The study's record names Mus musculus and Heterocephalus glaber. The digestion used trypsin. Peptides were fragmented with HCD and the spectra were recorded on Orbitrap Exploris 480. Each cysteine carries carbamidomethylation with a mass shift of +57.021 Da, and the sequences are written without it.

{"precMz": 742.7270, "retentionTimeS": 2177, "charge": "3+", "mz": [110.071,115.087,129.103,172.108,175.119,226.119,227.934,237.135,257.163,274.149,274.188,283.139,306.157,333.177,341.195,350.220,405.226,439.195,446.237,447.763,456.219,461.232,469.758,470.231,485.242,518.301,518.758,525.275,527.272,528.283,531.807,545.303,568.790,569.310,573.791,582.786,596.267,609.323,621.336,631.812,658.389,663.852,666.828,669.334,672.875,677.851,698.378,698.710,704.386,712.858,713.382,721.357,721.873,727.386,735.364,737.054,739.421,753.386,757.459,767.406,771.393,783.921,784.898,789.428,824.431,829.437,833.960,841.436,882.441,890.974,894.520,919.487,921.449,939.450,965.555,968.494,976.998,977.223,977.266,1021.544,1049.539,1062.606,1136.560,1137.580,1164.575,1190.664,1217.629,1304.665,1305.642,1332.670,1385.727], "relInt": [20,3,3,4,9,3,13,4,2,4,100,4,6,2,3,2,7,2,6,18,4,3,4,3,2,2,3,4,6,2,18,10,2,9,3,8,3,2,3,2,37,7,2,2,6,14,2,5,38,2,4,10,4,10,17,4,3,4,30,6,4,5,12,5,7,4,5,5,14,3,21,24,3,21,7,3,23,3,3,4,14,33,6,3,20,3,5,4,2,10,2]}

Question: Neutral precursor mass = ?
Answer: Neutral mass = 3 × (m/z − 1.00728) = 2225.159 Da.

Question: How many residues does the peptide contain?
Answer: The peptide is 21 residues long.

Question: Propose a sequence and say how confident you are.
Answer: DPSRLPSEGPQPAHVIVGDVR (prob. 99%)

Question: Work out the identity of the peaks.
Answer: y1 at 175.119, y2 at 274.188, y4 at 446.237, y5 at 545.303, y6 at 658.389, y7 at 757.459, y8 at 894.520, y8++ at 447.763, y9 at 965.555, y10 at 1062.606, y10++ at 531.807, y11 at 1190.664, y13++ at 672.875, y16++ at 829.437, y20+++ at 704.386, b4 at 456.219, b5 at 569.310, b7 at 753.386, b8 at 882.441, b9 at 939.450, b9++ at 470.231, b10++ at 518.758, b11 at 1164.575, b11++ at 582.786, b13 at 1332.670, b13++ at 666.828, b14++ at 735.364, b15++ at 784.898, b16++ at 841.436, b17++ at 890.974, b18++ at 919.487, b19++ at 976.998, y2-NH3 at 257.163, y5-NH3 at 528.283, b4-NH3 at 439.195, b9-H2O at 921.449, b9-H2O++ at 461.232, b11-H2O++ at 573.791, b19-NH3++ at 968.494, a13 at 1304.665, precursor-NH3+++ at 737.054, int. PQ at 226.119, int. HV at 237.135, int. GPQ at 283.139, int. PAH at 306.157, int. PSR at 341.195, int. HVI at 350.220, int. PAHV at 405.226, int. PSEGPQ at 596.267, immonium H at 110.071